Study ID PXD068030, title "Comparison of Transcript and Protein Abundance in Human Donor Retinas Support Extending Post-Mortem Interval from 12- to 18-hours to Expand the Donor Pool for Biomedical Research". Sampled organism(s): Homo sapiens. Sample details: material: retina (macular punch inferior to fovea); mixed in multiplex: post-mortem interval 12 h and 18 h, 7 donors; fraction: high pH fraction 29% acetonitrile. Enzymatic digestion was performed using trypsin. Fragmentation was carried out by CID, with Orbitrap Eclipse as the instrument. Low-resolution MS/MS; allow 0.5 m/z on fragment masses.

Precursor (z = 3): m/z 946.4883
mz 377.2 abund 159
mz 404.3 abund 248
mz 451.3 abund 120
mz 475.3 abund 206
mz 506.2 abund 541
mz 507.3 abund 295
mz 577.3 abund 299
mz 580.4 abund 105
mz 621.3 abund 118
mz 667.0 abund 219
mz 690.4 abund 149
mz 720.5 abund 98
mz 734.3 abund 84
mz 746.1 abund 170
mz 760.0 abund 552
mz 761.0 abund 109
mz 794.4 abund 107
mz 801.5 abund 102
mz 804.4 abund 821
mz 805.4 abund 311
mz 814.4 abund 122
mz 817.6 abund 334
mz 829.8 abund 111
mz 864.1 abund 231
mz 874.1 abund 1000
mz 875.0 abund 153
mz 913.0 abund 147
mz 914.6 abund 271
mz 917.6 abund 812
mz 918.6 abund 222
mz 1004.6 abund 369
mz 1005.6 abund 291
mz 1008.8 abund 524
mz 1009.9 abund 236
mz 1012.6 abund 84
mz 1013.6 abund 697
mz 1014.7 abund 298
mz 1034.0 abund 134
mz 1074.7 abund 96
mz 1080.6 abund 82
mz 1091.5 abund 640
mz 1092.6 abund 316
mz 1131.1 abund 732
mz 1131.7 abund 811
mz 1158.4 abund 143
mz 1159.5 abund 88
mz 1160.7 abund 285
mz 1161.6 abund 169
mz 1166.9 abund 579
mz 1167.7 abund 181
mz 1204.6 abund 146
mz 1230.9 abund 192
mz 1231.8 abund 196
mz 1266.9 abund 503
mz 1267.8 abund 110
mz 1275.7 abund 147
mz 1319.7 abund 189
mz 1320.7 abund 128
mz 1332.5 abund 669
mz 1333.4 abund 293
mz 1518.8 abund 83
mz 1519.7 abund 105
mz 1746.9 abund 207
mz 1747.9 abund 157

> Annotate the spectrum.
y3 at 377.2, y4 at 506.2, y5 at 577.3, y6 at 690.4, y7 at 804.4, y9 at 1004.6, y10 at 1091.5, y11 at 1204.6, y12 at 1319.7, y16^2+ at 913.0, b1 at 404.3, b2 at 475.3, b5 at 801.5, b6 at 914.6, b7 at 1013.6, b8 at 1160.7, b9 at 1275.7, b10^2+ at 667.0, b11 at 1518.8, b11^2+ at 760.0, b12^2+ at 817.6, b13 at 1746.9, b13^2+ at 874.1, b17^2+ at 1074.7, b18^2+ at 1131.1, b19^2+ at 1166.9, b21^2+ at 1266.9, b22^2+ at 1332.5, b16-H2O^2+ at 1008.8, b14^2+ or y8 at 917.6, y7 isotope at 805.4, y9 isotope at 1005.6, b7 isotope at 1014.7, y10 isotope at 1092.6, b8 isotope at 1161.6, y12 isotope at 1320.7, b13 isotope at 1747.9

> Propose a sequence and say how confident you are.
* (+304.21)-VAPNDLVFDGWDISSLNLAEAMR [99%]

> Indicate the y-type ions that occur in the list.
y3, y4, y5, y6, y7, y9, y10, y11, y12 and y16.

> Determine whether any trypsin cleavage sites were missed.
No missed sites.

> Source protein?
Inositol-3-phosphate synthase 1 (ISYNA1, Q9NPH2), residues 130 to 152.

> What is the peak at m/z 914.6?
m/z: 914.6 | Ion: b6 | Description: the first 6 residues (VAPNDL), charge 1+